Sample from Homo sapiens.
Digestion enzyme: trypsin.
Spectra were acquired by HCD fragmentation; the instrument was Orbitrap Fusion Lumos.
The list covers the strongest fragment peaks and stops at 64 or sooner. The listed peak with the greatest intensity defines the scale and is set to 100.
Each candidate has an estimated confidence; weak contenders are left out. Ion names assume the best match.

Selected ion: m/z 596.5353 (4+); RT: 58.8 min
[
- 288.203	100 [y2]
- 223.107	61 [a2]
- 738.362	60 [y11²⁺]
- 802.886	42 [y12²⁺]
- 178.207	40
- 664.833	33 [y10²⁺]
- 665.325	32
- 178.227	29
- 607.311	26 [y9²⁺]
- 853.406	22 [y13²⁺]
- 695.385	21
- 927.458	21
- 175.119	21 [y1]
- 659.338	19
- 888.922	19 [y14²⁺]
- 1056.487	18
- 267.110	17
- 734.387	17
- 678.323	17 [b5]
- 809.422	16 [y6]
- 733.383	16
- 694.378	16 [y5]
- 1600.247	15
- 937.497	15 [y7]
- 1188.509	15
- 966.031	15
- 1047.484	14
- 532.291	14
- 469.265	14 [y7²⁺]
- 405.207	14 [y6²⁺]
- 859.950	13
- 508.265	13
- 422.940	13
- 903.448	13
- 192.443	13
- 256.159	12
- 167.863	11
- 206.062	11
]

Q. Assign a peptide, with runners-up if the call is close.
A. SYK[+114.0429]NATEFDFEKDKYDIR
Estimated confidence: very strong, 99%

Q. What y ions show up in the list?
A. y1, y2, y5, y6, y7, y9, y10, y11, y12, y13 and y14.

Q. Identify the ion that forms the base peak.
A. You are looking at y2 at m/z 288.203, which corresponds to the last 2 residues (IR), charge 1+.